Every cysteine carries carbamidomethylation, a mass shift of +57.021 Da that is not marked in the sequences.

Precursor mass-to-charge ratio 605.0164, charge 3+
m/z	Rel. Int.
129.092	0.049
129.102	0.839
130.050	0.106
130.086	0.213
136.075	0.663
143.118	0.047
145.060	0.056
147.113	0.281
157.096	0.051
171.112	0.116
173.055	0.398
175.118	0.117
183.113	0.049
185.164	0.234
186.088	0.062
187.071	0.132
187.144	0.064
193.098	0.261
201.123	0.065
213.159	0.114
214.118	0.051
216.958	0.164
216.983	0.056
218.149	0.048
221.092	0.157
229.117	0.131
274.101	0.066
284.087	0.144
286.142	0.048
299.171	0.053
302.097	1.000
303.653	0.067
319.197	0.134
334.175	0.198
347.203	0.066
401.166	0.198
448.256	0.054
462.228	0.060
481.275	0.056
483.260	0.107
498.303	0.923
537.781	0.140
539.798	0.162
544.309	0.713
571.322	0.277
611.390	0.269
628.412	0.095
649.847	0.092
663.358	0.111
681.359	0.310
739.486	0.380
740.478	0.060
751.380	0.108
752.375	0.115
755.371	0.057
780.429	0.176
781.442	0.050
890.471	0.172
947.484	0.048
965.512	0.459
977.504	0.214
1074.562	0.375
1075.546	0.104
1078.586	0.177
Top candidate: RLLDIKPSSNLQGMIK [0.90]
Explained intensity: 32% | Order not shown by the fragments: R1-D4, S9-Q12, G13-I15
Annotation:
y1 147.11
y4 448.26
y8 890.47
y9 977.50
y10 1074.56
y10^2 537.78
b4 498.30
b5 611.39
b6 739.49
y1-H2O 129.10
y1-NH3 130.09
b4-NH3 481.28
internal-LQG 299.17

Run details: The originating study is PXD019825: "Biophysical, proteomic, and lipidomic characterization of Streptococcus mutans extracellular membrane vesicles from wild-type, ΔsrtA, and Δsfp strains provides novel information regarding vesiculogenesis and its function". The sample derives from Streptococcus mutans serotype C. Experimental condition: material: cytoplasmic membrane; medium: Terleckyj defined medium; genotype: wild type. Digestion enzyme: trypsin. Mass spectrometer: Q Exactive HF.